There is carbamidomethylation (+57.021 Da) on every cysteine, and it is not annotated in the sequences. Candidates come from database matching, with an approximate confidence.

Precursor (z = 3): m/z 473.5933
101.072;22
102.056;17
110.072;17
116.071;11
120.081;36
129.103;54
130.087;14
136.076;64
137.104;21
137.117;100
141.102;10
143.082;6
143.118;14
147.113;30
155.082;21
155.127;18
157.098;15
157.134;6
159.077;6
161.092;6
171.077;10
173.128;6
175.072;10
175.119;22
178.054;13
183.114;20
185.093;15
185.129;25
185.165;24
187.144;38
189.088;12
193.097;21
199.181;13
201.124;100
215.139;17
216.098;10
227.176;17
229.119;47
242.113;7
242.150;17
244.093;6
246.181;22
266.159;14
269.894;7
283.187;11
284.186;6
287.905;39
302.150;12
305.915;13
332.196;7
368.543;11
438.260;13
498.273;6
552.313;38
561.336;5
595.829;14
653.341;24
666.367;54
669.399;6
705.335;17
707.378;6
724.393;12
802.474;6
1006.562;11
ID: IDSPGFK[Label:13C(6)15N(2)]PASQQK[Label:13C(6)15N(2)]
Conf.: firm
PTMs: a heavy SILAC label on K7 and a heavy SILAC label on K13
Monoisotopic mass: 1417.7536 Da
Precursor mass error: +3.1 ppm
Matched intensity: 42%
Precursor neutral mass: 1417.758 Da
Order not fixed by the main ion series: G5-F6, P8-A9, S10-Q11
Identified fragments: 101.072 -> imm(Q) | 120.081 -> imm(F) | 137.117 -> y(1)-H2O+ | 155.127 -> y(1)+ | 201.124 -> a(2)+ | 229.119 -> b(2)+ | 242.113 -> internal-SPG | 266.159 -> y(2)-NH3+ | 283.187 -> y(2)+ | 302.150 -> internal-PGF | 368.543 -> y(10)+++ | 438.260 -> internal-PGFK[Label:13C(6)15N(2)] | 498.273 -> y(4)+ | 552.313 -> y(10)++ | 595.829 -> y(11)++ | 653.341 -> y(12)++ | 666.367 -> y(6)+ | 802.474 -> y(7)+ | 1006.562 -> y(9)+

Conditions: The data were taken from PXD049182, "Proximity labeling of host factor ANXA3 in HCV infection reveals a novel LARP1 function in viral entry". Sample details: organism: Homo sapiens; hepatitis C virus; strain: Huh7.5; material: cell lysate streptavidin pull-down; extract: biotinylated proteins, streptavidin enrichment, in-gel trypsin digest. Proteolysis was carried out with trypsin. Data were collected with HCD fragmentation on Q Exactive.